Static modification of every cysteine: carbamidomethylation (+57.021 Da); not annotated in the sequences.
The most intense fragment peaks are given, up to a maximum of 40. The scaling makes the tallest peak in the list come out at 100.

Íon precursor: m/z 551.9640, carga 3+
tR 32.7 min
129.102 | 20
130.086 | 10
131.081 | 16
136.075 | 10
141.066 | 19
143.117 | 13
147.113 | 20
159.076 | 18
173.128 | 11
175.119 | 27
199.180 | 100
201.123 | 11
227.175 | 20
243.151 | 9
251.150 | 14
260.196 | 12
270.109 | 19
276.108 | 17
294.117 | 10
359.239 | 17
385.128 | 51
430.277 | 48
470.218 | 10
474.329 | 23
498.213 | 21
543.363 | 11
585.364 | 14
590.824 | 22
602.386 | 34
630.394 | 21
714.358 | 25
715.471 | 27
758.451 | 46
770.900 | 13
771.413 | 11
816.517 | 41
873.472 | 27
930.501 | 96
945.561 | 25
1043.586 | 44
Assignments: y1 = 175.119; y3 = 359.239; y4 = 430.277; y5 = 543.363; y6 = 630.394; y8 = 758.451; y9 = 873.472; y10 = 930.501; y11 = 1043.586; y12^2+ = 590.824; y14^2+ = 714.358; y15^2+ = 770.900; b2 = 227.175; a2 = 199.180; internal AS-28 = 131.081; internal AS-18 = 141.066; internal AS = 159.076; internal IS-28 = 173.128; internal IS = 201.123; internal HL = 251.150; internal SCH = 385.128; internal ISCH = 498.213
Top candidate: LISCHLGN(+0.98)GASIAAIR
Match confidence: 99%
PTMs: deamidation on N8
Chemical formula: C70H120N22O22S
Calculated monoisotopic mass: 1652.8668 Da
Precursor error: +2.0 ppm
Matched intensity: 68%
Backbone bonds with an ion: 12 of 15
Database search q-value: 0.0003
Protein's organism: Pseudoramibacter alactolyticus
Measured neutral mass: 1652.870 Da
Order taken from the database: S3-C4, G9-A10, A14-I15

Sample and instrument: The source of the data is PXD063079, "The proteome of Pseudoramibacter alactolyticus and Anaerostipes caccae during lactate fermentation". The study's record names Anaerostipes caccae and Pseudoramibacter alactolyticus. Mid-exponential cell pellets lysed by bead beating in deoxycholate/B-PER, TCA precipitation, reduction/alkylation, trypsin digestion, C18 tip cleanup; label-free nanoLC-MS/MS on Q Exactive, C18, positive mode, Top10 DDA. Sample conditions: material: cells; time: mid-exponential phase. Proteolytic enzyme: trypsin. Acquisition: HCD on Q Exactive.